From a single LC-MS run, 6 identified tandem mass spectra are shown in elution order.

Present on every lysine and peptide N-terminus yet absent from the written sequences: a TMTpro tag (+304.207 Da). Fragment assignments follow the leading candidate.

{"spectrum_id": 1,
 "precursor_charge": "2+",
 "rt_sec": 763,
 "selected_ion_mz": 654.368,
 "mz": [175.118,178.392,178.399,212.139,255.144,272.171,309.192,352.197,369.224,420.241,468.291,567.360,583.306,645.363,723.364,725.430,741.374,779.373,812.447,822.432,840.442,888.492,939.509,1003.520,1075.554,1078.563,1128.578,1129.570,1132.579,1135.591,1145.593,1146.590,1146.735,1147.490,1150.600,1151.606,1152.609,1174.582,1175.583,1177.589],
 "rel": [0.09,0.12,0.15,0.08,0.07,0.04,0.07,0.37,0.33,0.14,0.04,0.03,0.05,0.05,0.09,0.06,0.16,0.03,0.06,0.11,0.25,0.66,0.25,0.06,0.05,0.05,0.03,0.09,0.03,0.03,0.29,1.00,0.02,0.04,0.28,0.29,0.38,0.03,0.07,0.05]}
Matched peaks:
y1 +R: 175.118
y2 +P: 272.171
y3 +P: 369.224
y4 +V: 468.291
y5 +V: 567.360
y7 +AS: 725.430
y8 +Y: 888.492
b1 +D: 420.241
b2 +Y: 583.306
b4 +AS: 741.374
b5 +V: 840.442
b6 +V: 939.509
y2-NH3: 255.144
y3-NH3: 352.197
b4-H2O: 723.364
b5-H2O: 822.432
a5: 812.447
parent-H2O++: 645.363
Plausible peptides:
1) DYASVVPPR, 99%
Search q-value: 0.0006
From protein: Aminopeptidase Y (APE3, P37302)
Order not shown by the fragments: A3-S4

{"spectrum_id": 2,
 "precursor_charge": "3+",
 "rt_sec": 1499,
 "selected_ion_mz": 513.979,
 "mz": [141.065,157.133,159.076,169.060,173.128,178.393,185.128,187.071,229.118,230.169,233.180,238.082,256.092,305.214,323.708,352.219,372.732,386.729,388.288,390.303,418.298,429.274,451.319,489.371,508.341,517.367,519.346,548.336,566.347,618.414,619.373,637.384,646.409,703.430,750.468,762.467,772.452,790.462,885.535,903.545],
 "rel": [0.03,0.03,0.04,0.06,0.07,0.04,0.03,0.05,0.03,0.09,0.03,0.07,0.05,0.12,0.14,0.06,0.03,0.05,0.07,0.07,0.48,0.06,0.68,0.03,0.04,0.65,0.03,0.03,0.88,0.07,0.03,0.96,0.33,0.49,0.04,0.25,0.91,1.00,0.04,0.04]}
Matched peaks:
y1 +K: 451.319
y2 +D: 566.347
y3 +A: 637.384
y4 +I: 750.468
b1 +L: 418.298
b2 +V: 517.367
b3 +E: 646.409
b4 +G: 703.430
b5 +S: 790.462
b6 +I: 903.545
y2-H2O: 548.336
y3-H2O: 619.373
b5-H2O: 772.452
b6-H2O: 885.535
a1: 390.303
a2: 489.371
a3: 618.414
a5: 762.467
internal IA-CO: 157.133
internal EG-CO: 159.076
internal EG-H2O: 169.060
internal IA: 185.128
internal EG: 187.071
internal VE: 229.118
cleaved tag: 305.214
Plausible peptides:
1) LVEGSIADK, 99%
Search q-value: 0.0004
From protein: Protein HMF1 (HMF1, P40037)
Order not shown by the fragments: none

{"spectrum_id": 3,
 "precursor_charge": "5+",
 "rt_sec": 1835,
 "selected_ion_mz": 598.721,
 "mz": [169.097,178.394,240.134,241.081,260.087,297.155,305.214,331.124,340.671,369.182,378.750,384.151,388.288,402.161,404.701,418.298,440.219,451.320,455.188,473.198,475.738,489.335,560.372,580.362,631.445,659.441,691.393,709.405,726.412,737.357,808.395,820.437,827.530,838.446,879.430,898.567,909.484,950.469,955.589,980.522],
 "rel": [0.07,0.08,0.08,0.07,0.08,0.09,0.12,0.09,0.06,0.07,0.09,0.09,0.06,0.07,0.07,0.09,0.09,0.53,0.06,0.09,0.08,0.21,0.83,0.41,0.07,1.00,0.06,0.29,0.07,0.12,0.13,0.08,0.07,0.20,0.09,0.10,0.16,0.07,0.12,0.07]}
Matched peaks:
y1 +K: 451.320
y2 +E: 580.362
y3 +E: 709.405
y4 +E: 838.446
y5 +A: 909.484
y6 +A: 980.522
b1 +L: 418.298
b2 +A: 489.335
b3 +A: 560.372
b4 +V: 659.441
b6 +PA: 827.530
b7 +A: 898.567
b8 +G: 955.589
y3-H2O: 691.393
y4-H2O: 820.437
a4: 631.445
internal PA: 169.097
internal PAA: 240.134
internal SGD: 260.087
internal PAAG: 297.155
internal ASGD: 331.124
cleaved tag: 305.214
Plausible peptides:
1) LAAVPAAGPASAGGAAAASGDAAAEEEK, 90%
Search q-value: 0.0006
From protein: Large ribosomal subunit protein P2A (RPP2A, P05319)
Order not shown by the fragments: P5-A6, P9-A22

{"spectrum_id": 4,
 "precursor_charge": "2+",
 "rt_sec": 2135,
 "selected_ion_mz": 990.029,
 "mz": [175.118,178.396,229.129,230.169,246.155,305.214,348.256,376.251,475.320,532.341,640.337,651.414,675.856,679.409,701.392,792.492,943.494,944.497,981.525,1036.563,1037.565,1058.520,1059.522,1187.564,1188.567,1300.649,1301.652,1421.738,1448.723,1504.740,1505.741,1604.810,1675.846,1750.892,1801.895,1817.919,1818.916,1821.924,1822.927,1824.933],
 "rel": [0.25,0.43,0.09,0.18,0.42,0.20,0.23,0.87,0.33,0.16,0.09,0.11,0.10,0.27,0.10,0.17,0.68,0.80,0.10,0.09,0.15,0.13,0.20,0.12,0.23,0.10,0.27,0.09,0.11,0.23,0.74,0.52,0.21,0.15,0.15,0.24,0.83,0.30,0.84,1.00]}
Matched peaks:
y1 +R: 175.118
y2 +A: 246.155
y7: 701.392
y9 +NQ: 943.494
y10 +D: 1058.520
y11 +E: 1187.564
y12 +I: 1300.649
y14 +GF: 1504.740
b1 +A: 376.251
b2 +V: 475.320
b3 +G: 532.341
b4 +F: 679.409
b5 +I: 792.492
b7 +ED: 1036.563
y2-NH3: 229.129
a1: 348.256
a4: 651.414
cleaved tag: 305.214
y9 isotope: 944.497
Plausible peptides:
1) AVGFIEDNQAAIAEAR, 99%
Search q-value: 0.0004
From protein: ATP-dependent 6-phosphofructokinase (PFK2, A6ZMR7)
Order not shown by the fragments: N8-Q9, A10-E14

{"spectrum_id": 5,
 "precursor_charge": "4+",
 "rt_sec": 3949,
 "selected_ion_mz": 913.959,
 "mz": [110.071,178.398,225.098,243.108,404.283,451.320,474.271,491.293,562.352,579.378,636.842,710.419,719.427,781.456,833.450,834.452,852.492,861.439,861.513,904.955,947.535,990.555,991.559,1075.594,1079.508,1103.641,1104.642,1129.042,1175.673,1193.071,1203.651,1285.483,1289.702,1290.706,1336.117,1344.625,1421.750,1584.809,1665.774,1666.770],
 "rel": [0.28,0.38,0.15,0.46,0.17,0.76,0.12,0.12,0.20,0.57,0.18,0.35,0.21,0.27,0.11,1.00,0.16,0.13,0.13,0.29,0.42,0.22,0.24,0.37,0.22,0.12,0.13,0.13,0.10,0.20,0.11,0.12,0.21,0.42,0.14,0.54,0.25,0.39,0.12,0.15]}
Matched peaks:
y1 +K: 451.320
y2 +Q: 579.378
y3 +M: 710.419
y4 +A: 781.456
y5 +A: 852.492
b1 +V: 404.283
b4 +SLD: 719.427
b5 +D: 834.452
b6 +L: 947.535
b7 +Q: 1075.594
b8 +Q: 1203.651
b16++: 1079.508
b17++ +V: 1129.042
b18++ +Q: 1193.071
b21++ +STD: 1344.625
y2-NH3: 562.352
b21-NH3++: 1336.117
Imm-H: 110.071
Plausible peptides:
1) VSLDDLQQSIEEDEDHVQSTDIAAMQK, 99%
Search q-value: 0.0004
From protein: Elongation factor 1-beta (EFB1, P32471)
Order not shown by the fragments: S2-D4, S9-H16, S19-D21

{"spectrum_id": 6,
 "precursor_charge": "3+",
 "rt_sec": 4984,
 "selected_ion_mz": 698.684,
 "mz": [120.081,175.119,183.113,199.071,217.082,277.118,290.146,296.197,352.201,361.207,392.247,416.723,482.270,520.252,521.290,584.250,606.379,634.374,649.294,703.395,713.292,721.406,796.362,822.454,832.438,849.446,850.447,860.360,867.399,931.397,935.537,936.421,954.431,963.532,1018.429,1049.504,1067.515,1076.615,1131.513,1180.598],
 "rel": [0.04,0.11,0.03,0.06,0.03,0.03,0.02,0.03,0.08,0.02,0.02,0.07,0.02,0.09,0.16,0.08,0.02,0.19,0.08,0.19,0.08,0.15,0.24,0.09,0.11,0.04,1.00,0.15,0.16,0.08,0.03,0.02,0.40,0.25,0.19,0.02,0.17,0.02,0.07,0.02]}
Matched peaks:
y1 +R: 175.119
y2 +D: 290.146
y4 +FM(+15.99): 584.250
y5 +E: 713.292
y6 +F: 860.360
y7 +A: 931.397
y8 +S: 1018.429
y9 +L: 1131.513
b1 +S: 392.247
b2 +E: 521.290
b3 +L: 634.374
b4 +S: 721.406
b5 +E: 850.447
b6 +I: 963.532
b7 +L: 1076.615
y4-CH4SO: 520.252
y5-CH4SO: 649.294
y6-CH4SO: 796.362
y7-CH4SO: 867.399
y8-CH4SO: 954.431
y9-CH4SO: 1067.515
y10-CH4SO: 1180.598
b4-H2O: 703.395
b5-H2O: 832.438
a3: 606.379
a5: 822.454
a6: 935.537
internal SE-H2O: 199.071
internal SE: 217.082
internal FE: 277.118
Imm-F: 120.081
Plausible peptides:
1) SELSEILSAFEFM(+15.99)DR, 99%
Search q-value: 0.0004
From protein: D-2-hydroxyglutarate--pyruvate transhydrogenase DLD3 (DLD3, P39976)
Order not shown by the fragments: F12-M13

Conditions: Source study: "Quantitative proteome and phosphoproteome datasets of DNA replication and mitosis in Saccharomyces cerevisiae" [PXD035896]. Material from Saccharomyces cerevisiae was analysed. Conditions of this sample: strain: W303; material: cells; genotype: wild type; medium: YEPD (yeast extract, peptone, glucose); method: TMT isobaric labelling. The proteins were cleaved with trypsin. The spectra were recorded with HCD fragmentation.